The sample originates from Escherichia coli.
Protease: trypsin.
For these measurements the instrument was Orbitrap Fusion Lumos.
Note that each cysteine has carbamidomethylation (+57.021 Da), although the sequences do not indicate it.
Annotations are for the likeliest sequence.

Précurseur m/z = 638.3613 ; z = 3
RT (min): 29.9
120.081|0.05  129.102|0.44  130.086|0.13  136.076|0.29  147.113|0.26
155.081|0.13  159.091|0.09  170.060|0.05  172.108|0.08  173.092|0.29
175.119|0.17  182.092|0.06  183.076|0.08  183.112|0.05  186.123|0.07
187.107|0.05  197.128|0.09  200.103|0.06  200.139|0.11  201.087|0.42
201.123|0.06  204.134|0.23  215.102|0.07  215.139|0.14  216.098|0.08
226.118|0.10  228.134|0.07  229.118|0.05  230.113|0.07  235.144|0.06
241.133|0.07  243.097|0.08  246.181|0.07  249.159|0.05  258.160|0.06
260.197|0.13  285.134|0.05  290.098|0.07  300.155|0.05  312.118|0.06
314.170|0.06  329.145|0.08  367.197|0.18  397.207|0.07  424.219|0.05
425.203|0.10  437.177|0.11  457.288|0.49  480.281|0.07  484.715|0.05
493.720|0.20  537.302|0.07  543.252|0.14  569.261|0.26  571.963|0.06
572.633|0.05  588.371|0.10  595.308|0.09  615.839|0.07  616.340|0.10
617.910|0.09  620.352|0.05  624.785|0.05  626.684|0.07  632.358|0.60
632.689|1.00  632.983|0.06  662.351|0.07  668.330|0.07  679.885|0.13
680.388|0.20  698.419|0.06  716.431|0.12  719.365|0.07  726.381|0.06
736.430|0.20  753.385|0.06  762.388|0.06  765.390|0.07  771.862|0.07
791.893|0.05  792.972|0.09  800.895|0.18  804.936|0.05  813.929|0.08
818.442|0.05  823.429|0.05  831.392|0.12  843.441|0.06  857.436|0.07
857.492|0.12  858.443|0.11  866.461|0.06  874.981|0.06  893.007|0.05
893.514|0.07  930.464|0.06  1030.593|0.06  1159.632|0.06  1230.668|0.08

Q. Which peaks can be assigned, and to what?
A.
mz,ion
129.102,y1-H2O
130.086,y1-NH3
147.113,y1
172.108,a2
182.092,b2-H2O
183.076,b2-NH3
200.103,b2
260.197,y2
312.118,b3-NH3
314.170,internal AEI
329.145,b3
424.219,b4-H2O
425.203,b4-NH3
537.302,b5-H2O
588.371,y5
615.839,y11^2+
616.340,y11^2+ M+1
632.358,precursor-H2O^3+
632.689,precursor-NH3^3+
679.885,y12^2+
680.388,y12^2+ M+1
698.419,y6-H2O
716.431,y6
736.430,y13^2+
762.388,b14-NH3^2+
792.972,y14^2+
818.442,b15-H2O^2+
857.492,y15^2+
866.461,b8-NH3
874.981,b16-H2O^2+
893.007,y16^2+
893.514,y16^2+ M+1
1030.593,y9
1159.632,y10
1230.668,y11

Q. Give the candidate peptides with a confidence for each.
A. QAEILKAEGEKQSQILK
Match confidence: 99%
Next best: nothing close